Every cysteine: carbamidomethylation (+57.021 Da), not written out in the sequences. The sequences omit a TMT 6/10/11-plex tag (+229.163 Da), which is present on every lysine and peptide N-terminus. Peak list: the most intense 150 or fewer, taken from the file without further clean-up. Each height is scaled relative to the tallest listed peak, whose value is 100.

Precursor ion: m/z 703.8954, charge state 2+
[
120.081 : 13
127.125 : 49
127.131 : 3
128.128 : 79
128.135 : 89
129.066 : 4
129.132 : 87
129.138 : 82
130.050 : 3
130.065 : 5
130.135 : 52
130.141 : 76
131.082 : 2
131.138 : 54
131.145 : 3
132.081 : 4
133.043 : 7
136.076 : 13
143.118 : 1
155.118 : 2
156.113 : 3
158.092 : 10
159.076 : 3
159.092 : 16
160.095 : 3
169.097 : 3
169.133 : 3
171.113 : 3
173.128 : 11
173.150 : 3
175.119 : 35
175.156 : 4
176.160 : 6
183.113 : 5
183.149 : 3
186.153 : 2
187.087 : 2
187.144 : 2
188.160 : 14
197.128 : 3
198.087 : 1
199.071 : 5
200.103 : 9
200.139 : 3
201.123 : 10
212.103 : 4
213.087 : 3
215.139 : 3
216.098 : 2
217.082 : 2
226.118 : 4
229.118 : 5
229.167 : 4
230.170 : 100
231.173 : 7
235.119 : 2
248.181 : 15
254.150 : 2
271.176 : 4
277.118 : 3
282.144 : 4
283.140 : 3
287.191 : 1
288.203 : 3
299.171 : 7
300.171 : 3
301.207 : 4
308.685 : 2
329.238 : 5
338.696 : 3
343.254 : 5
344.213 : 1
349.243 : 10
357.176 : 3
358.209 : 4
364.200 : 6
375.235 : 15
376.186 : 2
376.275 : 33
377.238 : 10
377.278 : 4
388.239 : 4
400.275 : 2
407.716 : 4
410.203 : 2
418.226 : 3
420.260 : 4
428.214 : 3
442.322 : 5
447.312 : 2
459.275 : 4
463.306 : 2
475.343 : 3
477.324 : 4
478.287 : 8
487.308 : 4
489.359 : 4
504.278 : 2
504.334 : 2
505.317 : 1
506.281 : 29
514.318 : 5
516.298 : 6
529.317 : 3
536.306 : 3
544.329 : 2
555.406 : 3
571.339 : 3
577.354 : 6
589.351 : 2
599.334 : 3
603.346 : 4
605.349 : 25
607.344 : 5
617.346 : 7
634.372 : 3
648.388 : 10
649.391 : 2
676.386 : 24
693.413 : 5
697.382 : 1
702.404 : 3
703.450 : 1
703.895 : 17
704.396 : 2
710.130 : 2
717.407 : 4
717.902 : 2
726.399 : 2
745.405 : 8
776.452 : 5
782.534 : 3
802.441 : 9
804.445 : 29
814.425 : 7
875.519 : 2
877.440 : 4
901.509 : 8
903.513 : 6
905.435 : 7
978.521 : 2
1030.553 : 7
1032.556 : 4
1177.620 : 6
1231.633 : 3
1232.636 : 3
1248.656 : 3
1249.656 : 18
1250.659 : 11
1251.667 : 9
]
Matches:
- FEVAQVESLR: 0.99
Mods: only the fixed ones
Elemental formula: C60[13C]4H104N15[15N]O19
Calculated mass: 1405.7768 Da
Mass error: -0.4 ppm
Explained intensity: 67%
Cleavages seen: 9 of 9
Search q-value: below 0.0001
Protein: Nucleoprotein TPR (Tpr, F6ZDS4)
Residues: 1288-1297
Protein's organism: Mus musculus
Observed mass: 1405.776 Da
Peak assignments: 120.081 [imm. F] | 127.125 [reporter ion] | 127.131 [reporter ion] | 128.128 [reporter ion] | 128.135 [reporter ion] | 129.132 [reporter ion] | 129.138 [reporter ion] | 130.135 [reporter ion] | 130.141 [reporter ion] | 131.138 [reporter ion] | 131.145 [reporter ion] | 158.092 [y1-NH3] | 175.119 [y1] | 230.170 [intact tag] | 231.173 [intact tag iso1] | 271.176 [y2-NH3] | 288.203 [y2] | 299.171 [int. VAQ] | 349.243 [a1] | 357.176 [int. QVE] | 358.209 [y3-NH3] | 375.235 [y3] | 377.238 [b1] | 428.214 [int. EVAQ] | 478.287 [a2] | 504.278 [y4] | 506.281 [b2] | 577.354 [a3] | 603.346 [y5] | 605.349 [b3] | 648.388 [a4] | 649.391 [a4 iso1] | 676.386 [b4] | 703.895 [prec++] | 704.396 [prec++ iso1] | 776.452 [a5] | 802.441 [y7] | 804.445 [b5] | 875.519 [a6] | 901.509 [y8] | 903.513 [b6] | 1030.553 [y9] | 1032.556 [b7]

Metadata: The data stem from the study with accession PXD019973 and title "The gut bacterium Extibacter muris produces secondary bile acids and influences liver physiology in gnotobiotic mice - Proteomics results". The sample is from Mus musculus. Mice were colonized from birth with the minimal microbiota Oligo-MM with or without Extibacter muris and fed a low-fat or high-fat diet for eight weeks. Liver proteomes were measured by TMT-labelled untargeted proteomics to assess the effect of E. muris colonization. Sample details: material: liver. The protease used was trypsin. The mass spectrometer used for acquisition was Q Exactive HF.